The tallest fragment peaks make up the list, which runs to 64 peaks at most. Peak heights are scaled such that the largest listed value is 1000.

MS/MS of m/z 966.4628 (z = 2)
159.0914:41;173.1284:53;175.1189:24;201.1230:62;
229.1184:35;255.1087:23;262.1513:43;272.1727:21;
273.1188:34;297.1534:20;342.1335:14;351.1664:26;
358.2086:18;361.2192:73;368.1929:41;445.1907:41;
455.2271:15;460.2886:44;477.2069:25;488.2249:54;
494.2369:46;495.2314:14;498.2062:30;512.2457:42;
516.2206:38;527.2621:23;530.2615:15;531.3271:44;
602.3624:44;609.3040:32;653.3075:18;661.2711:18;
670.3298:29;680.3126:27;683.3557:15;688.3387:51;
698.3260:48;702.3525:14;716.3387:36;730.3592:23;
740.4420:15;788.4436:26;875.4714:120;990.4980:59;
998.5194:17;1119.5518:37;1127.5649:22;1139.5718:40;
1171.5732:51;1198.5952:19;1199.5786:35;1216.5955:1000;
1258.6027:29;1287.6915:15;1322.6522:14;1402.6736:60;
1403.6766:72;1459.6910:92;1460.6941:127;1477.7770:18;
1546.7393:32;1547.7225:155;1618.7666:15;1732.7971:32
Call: SIGGASGWPEDSWAAVVSR
P(correct): 99%
Chemical formula: C85H126N24O28; Calculated monoisotopic mass: 1930.9173 Da; Mass error: -3.3 ppm; Source protein: Minor extracellular protease vpr (SMACR_06677, A0A8S8ZWB8)
Annotation:
159.09 imm W
173.13 a2
175.12 y1
201.12 b2
262.15 y2
273.12 int. GGAS
297.15 b4-H2O
361.22 y3
368.19 b5-H2O
455.23 b6-H2O
460.29 y4
512.25 b7-H2O
530.26 b7
531.33 y5
602.36 y6
688.34 a8
698.33 b8-H2O
716.34 b8
730.36 y13(2+)
788.44 y7
875.47 y8
990.50 y9
1119.55 y10
1198.60 y11-H2O
1199.58 y11-NH3
1216.60 y11
1402.67 y12
1403.68 y12 M+1
1459.69 y13
1460.69 y13 M+1
1546.74 y14

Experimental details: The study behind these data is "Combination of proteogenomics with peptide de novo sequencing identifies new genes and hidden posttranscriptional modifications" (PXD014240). The biological source of the sample is Sordaria macrospora. For digestion, trypsin was used.